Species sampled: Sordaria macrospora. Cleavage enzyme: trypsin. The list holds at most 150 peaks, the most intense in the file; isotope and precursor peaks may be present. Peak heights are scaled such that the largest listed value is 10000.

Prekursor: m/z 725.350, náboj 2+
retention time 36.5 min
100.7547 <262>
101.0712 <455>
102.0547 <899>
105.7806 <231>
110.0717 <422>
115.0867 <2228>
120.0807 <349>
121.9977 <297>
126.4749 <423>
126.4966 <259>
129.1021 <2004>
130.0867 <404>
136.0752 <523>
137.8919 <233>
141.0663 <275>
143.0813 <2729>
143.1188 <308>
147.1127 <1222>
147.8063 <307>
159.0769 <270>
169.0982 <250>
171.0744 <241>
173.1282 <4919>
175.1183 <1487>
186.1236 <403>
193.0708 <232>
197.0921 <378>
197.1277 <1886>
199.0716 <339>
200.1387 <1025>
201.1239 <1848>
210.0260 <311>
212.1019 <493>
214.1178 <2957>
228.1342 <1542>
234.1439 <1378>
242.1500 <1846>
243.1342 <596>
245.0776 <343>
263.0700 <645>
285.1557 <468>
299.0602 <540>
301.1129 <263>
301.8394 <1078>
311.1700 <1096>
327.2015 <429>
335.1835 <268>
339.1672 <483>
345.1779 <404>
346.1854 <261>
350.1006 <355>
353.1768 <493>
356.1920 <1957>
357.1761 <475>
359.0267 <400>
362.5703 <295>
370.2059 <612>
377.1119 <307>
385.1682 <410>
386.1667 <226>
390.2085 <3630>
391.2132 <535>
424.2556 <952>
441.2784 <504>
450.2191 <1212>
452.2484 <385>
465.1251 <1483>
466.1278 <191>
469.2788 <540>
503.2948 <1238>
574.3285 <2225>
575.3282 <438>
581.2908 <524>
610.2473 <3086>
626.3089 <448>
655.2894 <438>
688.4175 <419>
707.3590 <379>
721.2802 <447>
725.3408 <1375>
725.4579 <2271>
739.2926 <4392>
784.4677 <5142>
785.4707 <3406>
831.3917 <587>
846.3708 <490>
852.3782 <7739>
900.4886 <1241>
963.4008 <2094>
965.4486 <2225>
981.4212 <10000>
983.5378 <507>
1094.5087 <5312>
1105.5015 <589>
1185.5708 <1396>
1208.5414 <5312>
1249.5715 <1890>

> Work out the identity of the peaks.
147.1127  y1 +K
234.1439  y2 +S
450.2191  y4 +SE
610.2473  y5 +C(+57.02)
739.2926  y6 +E
852.3782  y7 +L
981.4212  y8 +E
1094.5087  y9 +L
1208.5414  y10 +N
143.0813  b2 +AA
242.1500  b3 +V
356.1920  b4 +N
469.2788  b5 +L
129.1021  y1-H2O
130.0867  y1-NH3
345.1779  y3-H2O
721.2802  y6-H2O
963.4008  y8-H2O
339.1672  b4-NH3
452.2484  b5-NH3
581.2908  b6-NH3
115.0867  a2
441.2784  a5
186.1236  int(VN-CO)
200.1387  int(NL-CO)
214.1178  int(VN)
228.1342  int(NL)
243.1342  int(LE)
285.1557  int(AVN)
327.2015  int(VNL)
357.1761  int(NLE)
377.1119  int(EC(+57.02)S)
102.0547  E immonium

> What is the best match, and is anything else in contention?
AAVNLELEC(+57.02)SESK (confident, 99%)

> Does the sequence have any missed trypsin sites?
It has none.

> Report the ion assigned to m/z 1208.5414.
Ion y10 is the peak at m/z 1208.5414: the last 10 residues (NLELECSESK), charge 1+.